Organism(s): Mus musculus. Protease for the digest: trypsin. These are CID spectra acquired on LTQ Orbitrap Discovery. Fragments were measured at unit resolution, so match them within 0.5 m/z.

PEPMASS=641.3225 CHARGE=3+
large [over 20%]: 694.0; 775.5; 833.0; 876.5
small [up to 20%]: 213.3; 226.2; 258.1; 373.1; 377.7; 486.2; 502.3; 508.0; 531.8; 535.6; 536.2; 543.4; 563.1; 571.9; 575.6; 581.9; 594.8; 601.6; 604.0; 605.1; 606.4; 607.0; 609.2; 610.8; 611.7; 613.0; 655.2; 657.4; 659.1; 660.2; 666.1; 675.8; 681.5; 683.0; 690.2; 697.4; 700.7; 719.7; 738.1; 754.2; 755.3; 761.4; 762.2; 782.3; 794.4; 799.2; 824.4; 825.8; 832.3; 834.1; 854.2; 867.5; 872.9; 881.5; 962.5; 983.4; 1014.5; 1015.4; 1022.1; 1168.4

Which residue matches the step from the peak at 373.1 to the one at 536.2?
Subtraction gives 163.1, which matches the residue mass of tyrosine (Y) (163.1).

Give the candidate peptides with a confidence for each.
[+57.0215]-LSDYFPKPYPNPEAAR
P(correct): 0.85
Also possible: -

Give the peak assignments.
mz,ion
543.4,y5
657.4,y6
754.2,y7
1014.5,y9
571.9,y10^2
694.0,y12^2
775.5,y13^2
833.0,y14^2
876.5,y15^2
258.1,b2
373.1,b3
536.2,b4
755.3,y7+i
1015.4,y9+i

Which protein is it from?
Cytochrome c1, heme protein, mitochondrial (Cyc1, Q9D0M3), residues 171 to 186.

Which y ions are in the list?
y5, y6, y7, y9, y10, y12, y13, y14 and y15.

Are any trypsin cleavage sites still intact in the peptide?
No missed cleavages.